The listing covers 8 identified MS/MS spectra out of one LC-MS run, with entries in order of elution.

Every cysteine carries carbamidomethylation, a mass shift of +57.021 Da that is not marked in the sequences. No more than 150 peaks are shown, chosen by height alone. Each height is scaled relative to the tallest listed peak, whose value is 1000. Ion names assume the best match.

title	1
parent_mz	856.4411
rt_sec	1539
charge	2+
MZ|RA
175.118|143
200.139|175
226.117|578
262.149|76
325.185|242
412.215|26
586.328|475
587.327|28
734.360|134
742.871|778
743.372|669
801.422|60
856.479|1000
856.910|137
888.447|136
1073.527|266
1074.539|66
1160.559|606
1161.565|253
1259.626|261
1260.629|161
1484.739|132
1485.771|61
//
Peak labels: [(175.12, "y1"), (262.15, "y2"), (586.33, "y5"), (801.42, "y7"), (888.45, "y8"), (1073.53, "y10"), (1160.56, "y11"), (1259.63, "y12"), (1484.74, "y14"), (742.87, "y14^2"), (325.19, "b3"), (734.36, "y14-NH3^2"), (200.14, "a2"), (226.12, "int. PQ"), (412.22, "int. PQVS"), (587.33, "y5 13C"), (743.37, "y14^2 13C"), (1074.54, "y10 13C"), (1161.57, "y11 13C"), (1260.63, "y12 13C")]
Proposed peptides:
1. NLPQVSGQSSQPQVSR, very strong

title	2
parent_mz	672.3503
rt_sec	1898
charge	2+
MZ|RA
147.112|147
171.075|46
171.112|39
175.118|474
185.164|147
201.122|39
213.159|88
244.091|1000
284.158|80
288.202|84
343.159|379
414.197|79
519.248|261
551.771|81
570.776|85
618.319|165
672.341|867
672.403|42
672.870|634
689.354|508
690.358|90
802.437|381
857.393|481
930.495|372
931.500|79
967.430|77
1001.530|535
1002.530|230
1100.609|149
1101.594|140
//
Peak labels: [(175.12, "y1"), (519.25, "y5"), (618.32, "y6"), (689.35, "y7"), (802.44, "y8"), (930.50, "y9"), (1001.53, "y10"), (1100.61, "y11"), (244.09, "b2"), (343.16, "b3"), (414.20, "b4"), (672.34, "parent^2"), (171.11, "int. VA"), (690.36, "y7 13C"), (931.50, "y9 13C"), (1002.53, "y10 13C")]
Proposed peptides:
1. DQVAQLAVSGAER, very strong

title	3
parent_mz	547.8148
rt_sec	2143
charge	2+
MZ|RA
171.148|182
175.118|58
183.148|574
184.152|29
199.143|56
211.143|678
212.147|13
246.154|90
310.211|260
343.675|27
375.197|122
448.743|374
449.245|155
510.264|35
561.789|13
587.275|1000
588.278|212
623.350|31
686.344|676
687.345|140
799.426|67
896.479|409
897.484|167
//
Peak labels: [(175.12, "y1"), (246.15, "y2"), (375.20, "y3"), (587.28, "y5"), (686.34, "y6"), (343.68, "y6^2"), (799.43, "y7"), (896.48, "y8"), (448.74, "y8^2"), (199.14, "b2"), (171.15, "a2"), (183.15, "int. PI-CO"), (211.14, "int. PI"), (310.21, "int. VPI"), (184.15, "int. PI-CO 13C"), (212.15, "int. PI 13C"), (449.25, "y8^2 13C"), (588.28, "y5 13C"), (687.35, "y6 13C"), (897.48, "y8 13C")]
Proposed peptides:
1. VVPIVPDEAR, very strong

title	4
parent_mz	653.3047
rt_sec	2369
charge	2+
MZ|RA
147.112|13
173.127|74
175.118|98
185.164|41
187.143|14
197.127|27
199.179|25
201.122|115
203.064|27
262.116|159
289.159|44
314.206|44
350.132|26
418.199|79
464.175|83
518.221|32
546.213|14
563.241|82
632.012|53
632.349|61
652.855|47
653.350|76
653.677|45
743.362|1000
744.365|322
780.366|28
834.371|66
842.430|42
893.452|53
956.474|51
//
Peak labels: [(175.12, "y1"), (289.16, "y2"), (418.20, "y3"), (743.36, "y6"), (842.43, "y7"), (956.47, "y8"), (203.06, "b2"), (350.13, "b3"), (464.18, "b4"), (563.24, "b5"), (546.21, "b5-NH3"), (197.13, "int. VP"), (262.12, "int. FN"), (744.37, "y6 13C")]
Proposed peptides:
1. SDFNVPLDENR, very strong

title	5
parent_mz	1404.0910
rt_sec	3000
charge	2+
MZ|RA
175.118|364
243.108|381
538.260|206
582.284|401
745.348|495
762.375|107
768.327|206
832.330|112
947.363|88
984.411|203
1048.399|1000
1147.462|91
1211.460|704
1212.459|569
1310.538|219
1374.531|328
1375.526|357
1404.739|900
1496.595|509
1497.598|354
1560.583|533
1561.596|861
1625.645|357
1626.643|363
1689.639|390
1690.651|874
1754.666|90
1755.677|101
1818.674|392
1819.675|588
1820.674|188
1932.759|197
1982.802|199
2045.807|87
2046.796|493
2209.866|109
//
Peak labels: [(175.12, "y1"), (538.26, "y4"), (832.33, "y6"), (947.36, "y7"), (1048.40, "y8"), (1211.46, "y9"), (1374.53, "y10"), (1560.58, "y12"), (1689.64, "y13"), (1818.67, "y14"), (2045.81, "y16"), (762.38, "b7"), (768.33, "y6-CH4SO"), (984.41, "y8-CH4SO"), (1147.46, "y9-CH4SO"), (1310.54, "y10-CH4SO"), (1496.60, "y12-CH4SO"), (1625.65, "y13-CH4SO"), (582.28, "b6-NH3"), (745.35, "b7-NH3"), (243.11, "int. NQ"), (1212.46, "y9 13C"), (1375.53, "y10 13C"), (1497.60, "y12-CH4SO 13C"), (1561.60, "y12 13C"), (1626.64, "y13-CH4SO 13C"), (1819.68, "y14 13C"), (1820.67, "y14 13C2")]
Proposed peptides:
1. LAATNQYNLEEGEYYTDM(ox)M(ox)SFER, very strong

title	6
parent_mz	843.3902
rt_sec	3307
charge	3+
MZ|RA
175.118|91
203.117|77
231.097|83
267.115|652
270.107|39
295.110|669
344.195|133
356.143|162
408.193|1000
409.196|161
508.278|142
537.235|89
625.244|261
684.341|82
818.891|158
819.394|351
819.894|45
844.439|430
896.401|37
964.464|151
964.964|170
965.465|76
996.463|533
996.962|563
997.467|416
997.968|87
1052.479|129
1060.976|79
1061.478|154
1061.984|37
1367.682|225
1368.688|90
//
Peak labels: [(508.28, "y4"), (896.40, "y8"), (1367.68, "y12"), (684.34, "y12^2"), (818.89, "y15^2"), (996.46, "y18^2"), (1060.98, "y19^2"), (295.11, "b2"), (408.19, "b3"), (537.24, "b4"), (964.46, "y18-CH4SO^2"), (344.20, "b3-CH4SO"), (267.12, "a2"), (270.11, "int. PGD"), (356.14, "int. EPE"), (625.24, "int. PEEPGD"), (409.20, "b3 13C"), (964.96, "y18-CH4SO^2 13C"), (965.47, "y18-CH4SO^2 13C2"), (996.96, "y18^2 13C"), (997.47, "y18^2 13C2"), (997.97, "y18^2 13C3"), (1061.48, "y19^2 13C"), (1061.98, "y19^2 13C2"), (1368.69, "y12 13C")]
Proposed peptides:
1. M(ox)FIEPEEPGDPFKVSDADTM(ox)LK, strong

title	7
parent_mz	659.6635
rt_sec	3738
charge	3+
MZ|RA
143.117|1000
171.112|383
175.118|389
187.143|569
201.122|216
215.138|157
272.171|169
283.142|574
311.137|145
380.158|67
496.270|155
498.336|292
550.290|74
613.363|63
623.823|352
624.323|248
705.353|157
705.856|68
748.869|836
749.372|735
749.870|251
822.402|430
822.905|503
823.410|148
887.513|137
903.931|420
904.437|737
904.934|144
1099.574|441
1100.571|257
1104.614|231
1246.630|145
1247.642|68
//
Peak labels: [(175.12, "y1"), (272.17, "y2"), (498.34, "y4"), (613.36, "y5"), (1099.57, "y10"), (550.29, "y10^2"), (1246.63, "y11"), (623.82, "y11^2"), (705.35, "y12^2"), (748.87, "y13^2"), (822.40, "y14^2"), (903.93, "y15^2"), (171.11, "b2"), (143.12, "a2"), (283.14, "int. YF-CO"), (311.14, "int. YF"), (624.32, "y11^2 13C"), (705.86, "y12^2 13C"), (749.37, "y13^2 13C"), (749.87, "y13^2 13C2"), (822.91, "y14^2 13C"), (823.41, "y14^2 13C2"), (904.44, "y15^2 13C"), (904.93, "y15^2 13C2"), (1100.57, "y10 13C"), (1247.64, "y11 13C")]
Proposed peptides:
1. AVYFSYFGGEKDDLLPR, very strong

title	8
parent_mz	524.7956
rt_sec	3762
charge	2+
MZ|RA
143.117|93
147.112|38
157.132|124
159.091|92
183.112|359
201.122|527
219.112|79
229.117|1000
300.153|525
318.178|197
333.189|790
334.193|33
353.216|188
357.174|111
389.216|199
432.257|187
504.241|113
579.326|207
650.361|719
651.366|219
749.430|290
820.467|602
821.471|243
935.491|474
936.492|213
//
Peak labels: [(147.11, "y1"), (333.19, "y2"), (432.26, "y3"), (579.33, "y4"), (650.36, "y5"), (749.43, "y6"), (820.47, "y7"), (935.49, "y8"), (229.12, "b2"), (300.15, "b3"), (201.12, "a2"), (219.11, "int. AF"), (318.18, "int. VAF"), (357.17, "int. DAVA"), (389.22, "int. AVAF"), (159.09, "imm. W"), (334.19, "y2 13C"), (651.37, "y5 13C"), (821.47, "y7 13C"), (936.49, "y8 13C")]
Proposed peptides:
1. LDAVAFVWK, very strong

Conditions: The proteins underwent trypsin digestion. Analysis was carried out on Q Exactive.